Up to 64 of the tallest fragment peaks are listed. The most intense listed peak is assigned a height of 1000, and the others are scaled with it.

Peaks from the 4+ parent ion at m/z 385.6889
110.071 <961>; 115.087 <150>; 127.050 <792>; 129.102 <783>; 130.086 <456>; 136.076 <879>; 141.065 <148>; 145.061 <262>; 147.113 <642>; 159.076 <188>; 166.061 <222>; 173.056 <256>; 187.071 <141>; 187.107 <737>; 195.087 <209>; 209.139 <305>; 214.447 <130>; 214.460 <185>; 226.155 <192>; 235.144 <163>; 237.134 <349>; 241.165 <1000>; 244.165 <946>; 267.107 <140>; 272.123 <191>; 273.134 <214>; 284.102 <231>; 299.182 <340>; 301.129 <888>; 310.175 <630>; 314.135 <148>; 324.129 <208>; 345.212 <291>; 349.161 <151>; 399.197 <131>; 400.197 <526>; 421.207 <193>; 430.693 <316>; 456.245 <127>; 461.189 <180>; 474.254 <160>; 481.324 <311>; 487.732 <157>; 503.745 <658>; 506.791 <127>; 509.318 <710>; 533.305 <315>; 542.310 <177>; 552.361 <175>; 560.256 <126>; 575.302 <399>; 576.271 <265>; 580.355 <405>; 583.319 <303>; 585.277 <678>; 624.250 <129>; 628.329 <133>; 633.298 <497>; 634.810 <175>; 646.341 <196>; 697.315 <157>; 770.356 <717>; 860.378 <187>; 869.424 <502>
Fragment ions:
147.113: y1 +K
310.175: y2 +Y
576.271: y4 +HE
633.298: y5 +G
770.356: y6 +H
869.424: y7 +V
503.745: y8^2+ +H
585.277: y9^2+ +Y
634.810: y10^2+ +V
272.123: b3 +VGD
697.315: b12^2+
130.086: y1-NH3
421.207: y3-H2O
129.102: a2
324.129: GHE internal
400.197: VYH internal
461.189: HGHE internal
110.071: imm(H)
136.076: imm(Y)
Top hit: VGDVYHVHGHEYK
Confidence in the match: very high, 99%
PTMs: none
Chemical formula: C70H98N20O20
Intensity explained: 41%
Bonds covered: 9 of 12
Stretches of unproven order: V1-D3, H10-E11

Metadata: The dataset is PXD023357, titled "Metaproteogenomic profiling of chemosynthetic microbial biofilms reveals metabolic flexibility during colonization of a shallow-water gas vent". Sample conditions: organism: microbial mat metagenome (Epsilon- and Gammaproteobacteria); material: filamentous microbial biofilm; setting: shallow-water marine gas vent, about 3 m depth; extract: total protein, Laemmli buffer and urea, in-gel trypsin digest; method: label-free nanoLC-MS/MS, C18, Q Exactive HF, data-dependent acquisition. Digestion was done with trypsin.